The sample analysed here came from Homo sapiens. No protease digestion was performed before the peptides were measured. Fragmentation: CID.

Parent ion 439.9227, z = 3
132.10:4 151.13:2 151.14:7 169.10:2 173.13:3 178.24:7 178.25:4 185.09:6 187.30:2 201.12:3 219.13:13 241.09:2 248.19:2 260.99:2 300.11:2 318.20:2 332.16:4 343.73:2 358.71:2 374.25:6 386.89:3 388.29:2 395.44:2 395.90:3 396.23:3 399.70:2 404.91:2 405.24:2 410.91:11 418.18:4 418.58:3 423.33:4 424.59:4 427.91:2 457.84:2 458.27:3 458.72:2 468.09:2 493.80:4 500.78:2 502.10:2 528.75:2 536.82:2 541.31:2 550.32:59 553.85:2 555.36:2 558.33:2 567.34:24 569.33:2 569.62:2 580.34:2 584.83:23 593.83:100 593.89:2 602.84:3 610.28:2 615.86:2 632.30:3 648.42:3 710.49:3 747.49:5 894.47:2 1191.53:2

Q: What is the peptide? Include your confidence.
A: SPFGKDVRLVSL
How sure: secure, 99%

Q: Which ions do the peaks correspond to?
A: 132.10 y1; 219.13 y2; 318.20 y3; 343.73 y6 2+; 493.80 y9 2+; 567.34 y10 2+; 615.86 y11 2+; 410.91 y11 3+; 185.09 b2; 332.16 b3; 632.30 b6; 500.78 b9 2+; 550.32 b10 2+; 593.83 b11 2+; 201.12 y2-H2O; 558.33 y10-H2O 2+; 541.31 b10-H2O 2+; 584.83 b11-H2O 2+